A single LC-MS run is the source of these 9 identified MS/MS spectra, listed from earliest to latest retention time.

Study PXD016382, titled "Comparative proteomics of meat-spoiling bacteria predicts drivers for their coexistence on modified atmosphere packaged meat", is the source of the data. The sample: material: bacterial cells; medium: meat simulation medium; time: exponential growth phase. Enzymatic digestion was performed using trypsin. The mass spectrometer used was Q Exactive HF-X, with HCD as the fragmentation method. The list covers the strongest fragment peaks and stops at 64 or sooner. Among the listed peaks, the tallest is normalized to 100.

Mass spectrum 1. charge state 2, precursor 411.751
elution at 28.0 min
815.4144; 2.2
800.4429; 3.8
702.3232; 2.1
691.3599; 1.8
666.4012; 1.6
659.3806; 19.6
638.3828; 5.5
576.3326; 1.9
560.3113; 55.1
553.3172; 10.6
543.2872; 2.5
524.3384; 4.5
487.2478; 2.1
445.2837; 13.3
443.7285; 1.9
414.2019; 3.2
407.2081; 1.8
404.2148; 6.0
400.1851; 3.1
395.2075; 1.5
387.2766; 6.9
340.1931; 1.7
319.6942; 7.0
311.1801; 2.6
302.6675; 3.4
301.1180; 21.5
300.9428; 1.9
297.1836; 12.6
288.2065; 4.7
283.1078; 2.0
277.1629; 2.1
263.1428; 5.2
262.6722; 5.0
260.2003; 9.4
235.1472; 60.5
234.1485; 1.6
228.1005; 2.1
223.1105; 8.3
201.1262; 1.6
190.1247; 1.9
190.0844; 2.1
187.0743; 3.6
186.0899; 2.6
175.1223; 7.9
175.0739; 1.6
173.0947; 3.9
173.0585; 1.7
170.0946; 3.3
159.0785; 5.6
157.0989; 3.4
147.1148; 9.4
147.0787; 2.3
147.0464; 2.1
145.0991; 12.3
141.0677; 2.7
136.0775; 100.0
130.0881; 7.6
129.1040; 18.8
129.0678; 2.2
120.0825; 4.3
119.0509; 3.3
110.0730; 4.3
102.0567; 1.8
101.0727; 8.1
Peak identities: 147.11: y1+ +K | 553.32: y5+ | 277.16: y5++ | 666.40: y6+ +I | 157.10: b2+ +GV | 130.09: y1-NH3+ | 129.10: a2+ | 110.07: imm. H
Sequence: GVIPTAHK (highly likely, 90%)
Calculated mass: 821.4759 Da; Residues the ladder does not order: G1-V2, P4-H7

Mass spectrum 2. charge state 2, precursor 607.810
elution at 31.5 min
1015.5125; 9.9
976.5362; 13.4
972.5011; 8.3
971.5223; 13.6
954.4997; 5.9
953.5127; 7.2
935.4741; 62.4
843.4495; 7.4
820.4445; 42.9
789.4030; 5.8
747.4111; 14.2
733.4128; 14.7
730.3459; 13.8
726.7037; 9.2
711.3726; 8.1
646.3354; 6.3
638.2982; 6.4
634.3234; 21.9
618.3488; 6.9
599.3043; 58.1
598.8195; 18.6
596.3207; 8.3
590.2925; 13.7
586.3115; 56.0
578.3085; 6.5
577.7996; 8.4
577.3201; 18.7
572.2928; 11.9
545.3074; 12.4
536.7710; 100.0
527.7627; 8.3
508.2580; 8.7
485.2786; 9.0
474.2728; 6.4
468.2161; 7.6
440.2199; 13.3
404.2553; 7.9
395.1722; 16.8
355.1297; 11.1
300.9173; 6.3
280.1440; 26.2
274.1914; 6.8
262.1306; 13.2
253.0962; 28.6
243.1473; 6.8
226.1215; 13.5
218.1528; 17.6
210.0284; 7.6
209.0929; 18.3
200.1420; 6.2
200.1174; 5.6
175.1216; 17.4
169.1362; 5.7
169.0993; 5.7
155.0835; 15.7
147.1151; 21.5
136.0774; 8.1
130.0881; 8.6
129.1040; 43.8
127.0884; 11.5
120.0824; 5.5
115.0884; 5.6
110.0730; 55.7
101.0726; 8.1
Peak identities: 175.12: y1+ +R | 577.32: y5+ | 733.41: y7+ +GV | 820.44: y8+ +S | 935.47: y9+ +D | 536.77: y10++ +H | 572.29: y11++ +A | 280.14: b3+ +AAH | 395.17: b4+ +D | 638.30: b7+ +SGV | 527.76: y10-H2O++ | 262.13: b3-H2O+ | 115.09: a2+ | 110.07: imm. H
Sequence: AAHDSGVAMISR (almost certain, 99%)
Calculated mass: 1213.5874 Da; Residues the ladder does not order: G6-V7, A8-S11

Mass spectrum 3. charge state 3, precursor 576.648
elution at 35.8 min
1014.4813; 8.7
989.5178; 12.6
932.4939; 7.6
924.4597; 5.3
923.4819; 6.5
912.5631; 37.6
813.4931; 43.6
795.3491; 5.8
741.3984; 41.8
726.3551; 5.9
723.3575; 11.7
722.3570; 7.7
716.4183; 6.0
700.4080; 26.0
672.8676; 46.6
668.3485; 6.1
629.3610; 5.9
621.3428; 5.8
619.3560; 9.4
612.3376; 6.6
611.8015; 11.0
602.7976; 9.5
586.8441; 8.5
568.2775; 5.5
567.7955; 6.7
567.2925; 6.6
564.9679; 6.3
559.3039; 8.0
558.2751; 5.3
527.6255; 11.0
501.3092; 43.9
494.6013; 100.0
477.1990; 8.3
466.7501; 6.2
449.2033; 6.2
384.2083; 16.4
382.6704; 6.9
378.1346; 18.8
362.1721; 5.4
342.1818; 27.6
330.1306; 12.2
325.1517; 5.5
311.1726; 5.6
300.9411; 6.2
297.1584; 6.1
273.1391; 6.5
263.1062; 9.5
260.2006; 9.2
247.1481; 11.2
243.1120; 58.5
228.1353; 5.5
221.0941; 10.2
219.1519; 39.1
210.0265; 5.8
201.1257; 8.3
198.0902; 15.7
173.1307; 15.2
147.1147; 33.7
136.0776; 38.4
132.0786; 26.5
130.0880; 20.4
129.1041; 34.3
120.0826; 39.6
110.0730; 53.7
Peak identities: 147.11: y1+ +K | 260.20: y2+ +L | 586.84: y11++ | 672.87: y13++ +GD | 741.40: y14++ +H | 494.60: y14+++ | 527.63: y15+++ +V | 247.15: b2+ +FV | 384.21: b3+ +H | 129.10: y1-H2O+ | 130.09: y1-NH3+ | 726.36: b14-NH3++ | 219.15: a2+ | 110.07: imm. H | 120.08: imm. F
Sequence: FVHGDVIRPDSGTSLK (highly likely, 90%)
Calculated mass: 1726.9002 Da; Residues the ladder does not order: G4-D5, V6-S14

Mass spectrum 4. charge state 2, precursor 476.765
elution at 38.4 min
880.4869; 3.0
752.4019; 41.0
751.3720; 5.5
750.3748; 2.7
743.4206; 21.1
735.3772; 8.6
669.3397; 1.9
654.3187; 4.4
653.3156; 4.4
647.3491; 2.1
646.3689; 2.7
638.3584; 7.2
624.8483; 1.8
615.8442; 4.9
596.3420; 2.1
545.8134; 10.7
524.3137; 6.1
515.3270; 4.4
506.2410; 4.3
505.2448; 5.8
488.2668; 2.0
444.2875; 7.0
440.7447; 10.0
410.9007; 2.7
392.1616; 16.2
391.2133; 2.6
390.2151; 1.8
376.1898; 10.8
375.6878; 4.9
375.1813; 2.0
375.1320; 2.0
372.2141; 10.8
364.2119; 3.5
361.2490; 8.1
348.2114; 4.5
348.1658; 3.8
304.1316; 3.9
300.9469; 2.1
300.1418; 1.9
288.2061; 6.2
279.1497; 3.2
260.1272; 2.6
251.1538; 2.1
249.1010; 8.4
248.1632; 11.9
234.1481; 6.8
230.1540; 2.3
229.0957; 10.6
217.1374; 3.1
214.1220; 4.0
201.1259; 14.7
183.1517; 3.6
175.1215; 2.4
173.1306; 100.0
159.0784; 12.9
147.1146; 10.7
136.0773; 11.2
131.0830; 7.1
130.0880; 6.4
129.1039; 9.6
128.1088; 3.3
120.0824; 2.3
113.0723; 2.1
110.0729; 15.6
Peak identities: 147.11: y1+ +K | 248.16: y2+ +T | 361.25: y3+ +L | 524.31: y4+ +Y | 638.36: y5+ +N | 752.40: y6+ +N | 201.13: b2+ +SL | 129.10: y1-H2O+ | 130.09: y1-NH3+ | 230.15: y2-H2O+ | 735.38: y6-NH3+ | 173.13: a2+ | 229.10: int NN | 392.16: int NNY | 505.24: int LNNY | 136.08: imm. Y
Sequence: SLNNYLTK (almost certain, 99%)
Calculated mass: 951.5025 Da; Residues the ladder does not order: S1-L2

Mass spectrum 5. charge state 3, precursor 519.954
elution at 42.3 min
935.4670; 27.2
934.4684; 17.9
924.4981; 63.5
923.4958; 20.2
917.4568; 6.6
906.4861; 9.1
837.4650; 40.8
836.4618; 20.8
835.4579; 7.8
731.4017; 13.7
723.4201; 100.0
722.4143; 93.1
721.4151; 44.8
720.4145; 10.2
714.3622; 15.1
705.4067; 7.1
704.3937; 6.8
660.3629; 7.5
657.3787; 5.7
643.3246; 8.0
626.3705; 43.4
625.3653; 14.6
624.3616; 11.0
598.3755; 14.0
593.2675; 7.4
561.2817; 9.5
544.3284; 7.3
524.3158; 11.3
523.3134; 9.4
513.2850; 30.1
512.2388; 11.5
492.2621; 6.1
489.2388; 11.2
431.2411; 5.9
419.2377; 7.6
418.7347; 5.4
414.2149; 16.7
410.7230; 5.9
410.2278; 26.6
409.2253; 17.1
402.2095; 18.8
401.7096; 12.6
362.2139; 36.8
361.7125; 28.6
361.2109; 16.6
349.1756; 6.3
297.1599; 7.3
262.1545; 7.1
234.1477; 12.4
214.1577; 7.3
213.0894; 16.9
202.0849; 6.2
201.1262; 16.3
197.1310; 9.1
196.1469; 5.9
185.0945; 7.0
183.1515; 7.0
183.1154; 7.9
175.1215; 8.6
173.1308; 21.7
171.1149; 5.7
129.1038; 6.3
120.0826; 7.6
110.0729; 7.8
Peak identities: 660.36: y6+ | 731.40: y7+ +A | 643.32: b6+ | 714.36: b7+ +A | 129.10: y1-H2O+ | 513.29: y10-H2O++ | 349.18: b7-NH3++
Sequence: TRADAQALAVELGDK (highly likely, 90%)
Calculated mass: 1556.8158 Da; Residues the ladder does not order: T1-Q6, V10-K15

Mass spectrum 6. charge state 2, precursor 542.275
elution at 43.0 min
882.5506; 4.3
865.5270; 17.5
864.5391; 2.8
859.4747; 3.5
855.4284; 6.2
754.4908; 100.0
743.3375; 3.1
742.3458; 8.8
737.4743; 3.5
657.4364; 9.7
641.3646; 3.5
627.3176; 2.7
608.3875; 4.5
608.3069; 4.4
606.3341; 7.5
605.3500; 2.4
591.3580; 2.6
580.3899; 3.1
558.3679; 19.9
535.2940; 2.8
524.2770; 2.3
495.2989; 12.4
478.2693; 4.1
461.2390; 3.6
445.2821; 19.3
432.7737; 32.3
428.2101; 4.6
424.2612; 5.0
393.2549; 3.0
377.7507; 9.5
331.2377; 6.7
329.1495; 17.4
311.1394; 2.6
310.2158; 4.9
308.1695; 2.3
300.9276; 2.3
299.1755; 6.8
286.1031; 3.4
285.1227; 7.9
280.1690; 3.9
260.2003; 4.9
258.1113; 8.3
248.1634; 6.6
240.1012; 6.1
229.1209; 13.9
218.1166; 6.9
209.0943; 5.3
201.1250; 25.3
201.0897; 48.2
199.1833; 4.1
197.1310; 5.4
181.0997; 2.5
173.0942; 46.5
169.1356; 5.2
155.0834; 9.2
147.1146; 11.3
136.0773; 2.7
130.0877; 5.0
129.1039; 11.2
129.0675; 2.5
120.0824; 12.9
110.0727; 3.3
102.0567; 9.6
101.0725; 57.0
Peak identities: 285.12: y2+ +HE | 627.32: y5+ +DVK | 742.35: y6+ +D | 855.43: y7+ +L | 229.12: b2+ +DL | 201.13: a2+ | 102.06: imm. E | 110.07: imm. H
Sequence: DLLDDVKHE (highly likely, 90%)
Calculated mass: 1082.5244 Da; Residues the ladder does not order: D1-L2, D5-K7, H8-E9
Likely interfering peptide: AEQPVLNALK [z=2] - 147.11: y1+ | 201.09: b2+ | 260.20: y2+ | 329.15: b3+ | 331.24: y3+ | 445.28: y4+ | 558.37: y5+ | 657.44: y6+ | 754.49: y7+ | 882.55: y8+

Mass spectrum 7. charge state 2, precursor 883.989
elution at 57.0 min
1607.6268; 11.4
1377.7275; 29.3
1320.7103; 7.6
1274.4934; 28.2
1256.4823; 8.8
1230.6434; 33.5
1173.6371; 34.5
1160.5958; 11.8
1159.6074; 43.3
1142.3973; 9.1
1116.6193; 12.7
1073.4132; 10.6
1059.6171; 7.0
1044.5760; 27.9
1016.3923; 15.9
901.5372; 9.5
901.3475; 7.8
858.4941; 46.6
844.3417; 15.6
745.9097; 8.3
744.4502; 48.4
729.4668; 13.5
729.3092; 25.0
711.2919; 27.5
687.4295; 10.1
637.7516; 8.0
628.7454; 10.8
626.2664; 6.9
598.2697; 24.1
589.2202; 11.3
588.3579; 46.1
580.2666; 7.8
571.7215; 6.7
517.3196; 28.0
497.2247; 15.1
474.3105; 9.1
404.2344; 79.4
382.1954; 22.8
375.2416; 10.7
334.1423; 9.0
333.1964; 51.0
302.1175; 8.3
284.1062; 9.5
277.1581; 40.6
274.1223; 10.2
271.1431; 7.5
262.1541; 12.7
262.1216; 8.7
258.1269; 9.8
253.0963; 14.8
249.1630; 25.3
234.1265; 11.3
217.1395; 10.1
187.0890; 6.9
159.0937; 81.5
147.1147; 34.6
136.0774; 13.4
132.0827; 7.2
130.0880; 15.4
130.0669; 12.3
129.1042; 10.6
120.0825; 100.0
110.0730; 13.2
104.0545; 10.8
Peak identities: 262.15: y2+ +SR | 375.24: y3+ +I | 474.31: y4+ +V | 729.47: y7+ +GVV | 1116.62: y12+ | 1173.64: y13+ +G | 1320.71: y14+ +F | 1377.73: y15+ +G | 745.91: y16++ +I | 277.16: b2+ +YL | 249.16: a2+ | 262.12: int GFG | 120.08: imm. F | 136.08: imm. Y
Sequence: YLIGFGGGTGDGVVVISR (almost certain, 99%)
Calculated mass: 1765.9363 Da; Residues the ladder does not order: Y1-L2, G7-D11, G12-V14, S17-R18

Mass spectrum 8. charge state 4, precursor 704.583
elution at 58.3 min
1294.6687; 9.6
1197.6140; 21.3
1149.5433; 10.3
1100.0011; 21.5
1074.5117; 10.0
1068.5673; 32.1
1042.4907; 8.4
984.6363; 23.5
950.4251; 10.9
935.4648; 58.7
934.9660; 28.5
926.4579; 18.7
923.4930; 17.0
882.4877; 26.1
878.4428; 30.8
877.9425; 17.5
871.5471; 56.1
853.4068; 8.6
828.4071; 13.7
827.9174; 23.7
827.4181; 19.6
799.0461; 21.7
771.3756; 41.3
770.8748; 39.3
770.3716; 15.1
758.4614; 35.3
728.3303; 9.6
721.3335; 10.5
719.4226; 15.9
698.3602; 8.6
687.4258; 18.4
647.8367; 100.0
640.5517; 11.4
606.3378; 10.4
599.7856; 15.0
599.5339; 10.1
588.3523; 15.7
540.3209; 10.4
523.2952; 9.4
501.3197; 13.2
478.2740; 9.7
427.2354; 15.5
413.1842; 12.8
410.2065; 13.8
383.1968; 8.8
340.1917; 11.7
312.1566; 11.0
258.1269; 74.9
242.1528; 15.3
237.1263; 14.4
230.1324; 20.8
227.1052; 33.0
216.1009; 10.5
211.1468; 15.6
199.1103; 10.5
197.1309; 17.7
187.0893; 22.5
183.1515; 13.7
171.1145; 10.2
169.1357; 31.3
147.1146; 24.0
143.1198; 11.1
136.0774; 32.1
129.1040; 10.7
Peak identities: 501.32: y4+ | 728.33: y12++ | 950.43: y16++ | 1042.49: y18++ +AI | 1100.00: y19++ +D | 1149.54: y20++ +V | 799.05: y21+++ +P | 599.53: y21++++ | 853.41: y22+++ +Y | 258.13: b2+ +AW | 230.13: a2+ | 136.08: imm. Y | 599.79: y21++++ isotope
Sequence: AWYPVDAIDESIHEIDDDDDTPKR (highly likely, 90%)
Calculated mass: 2814.2620 Da; Residues the ladder does not order: A1-W2, A7-I8, D9-I12, H13-D20, T21-R24
Likely interfering peptide: IPEWYIQSMLK [z=2] - 147.11: y1+ | 211.15: b2+ | 340.19: b3+ | 478.27: y4+ | 606.34: y5+ | 719.42: y6+ | 882.49: y7+ | 1068.57: y8+ | 1197.61: y9+ | 1294.67: y10+

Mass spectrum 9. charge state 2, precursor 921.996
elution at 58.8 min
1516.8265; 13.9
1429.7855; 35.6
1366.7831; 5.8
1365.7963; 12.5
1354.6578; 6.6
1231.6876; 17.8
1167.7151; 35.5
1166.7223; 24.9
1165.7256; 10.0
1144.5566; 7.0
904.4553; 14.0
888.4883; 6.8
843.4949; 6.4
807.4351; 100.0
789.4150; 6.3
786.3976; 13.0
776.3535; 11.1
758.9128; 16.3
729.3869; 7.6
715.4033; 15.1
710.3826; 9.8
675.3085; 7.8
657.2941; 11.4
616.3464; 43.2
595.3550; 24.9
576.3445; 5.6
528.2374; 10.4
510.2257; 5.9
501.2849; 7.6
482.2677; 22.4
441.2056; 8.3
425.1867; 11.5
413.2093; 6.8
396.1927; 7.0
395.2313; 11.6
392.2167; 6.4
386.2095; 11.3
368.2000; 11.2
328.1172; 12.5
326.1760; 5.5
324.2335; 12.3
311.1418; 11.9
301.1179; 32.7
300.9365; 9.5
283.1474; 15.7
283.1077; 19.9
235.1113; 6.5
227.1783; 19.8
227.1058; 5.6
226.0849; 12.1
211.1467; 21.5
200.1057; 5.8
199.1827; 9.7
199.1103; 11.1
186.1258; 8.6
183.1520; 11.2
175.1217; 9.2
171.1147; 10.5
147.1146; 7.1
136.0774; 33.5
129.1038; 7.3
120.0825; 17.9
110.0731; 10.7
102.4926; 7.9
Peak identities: 147.11: y1+ +K | 392.22: y4+ +TSG | 576.34: y6+ +LA | 1231.69: y12+ | 616.35: y12++ | 1429.79: y14+ +PT | 715.40: y14++ | 301.12: b3+ +ENG | 129.10: y1-H2O+ | 186.13: y2-H2O+ | 1365.80: y14-CH4SO+ | 226.08: b2-H2O+ | 283.11: b3-H2O+ | 396.19: b4-H2O+
Sequence: ENGLPTPNIM[Oxidation]ALLATSGK (highly likely, 90%)
Calculated mass: 1841.9557 Da; Residues the ladder does not order: E1-G3, P5-T6, P7-L12, L13-A14, T15-G17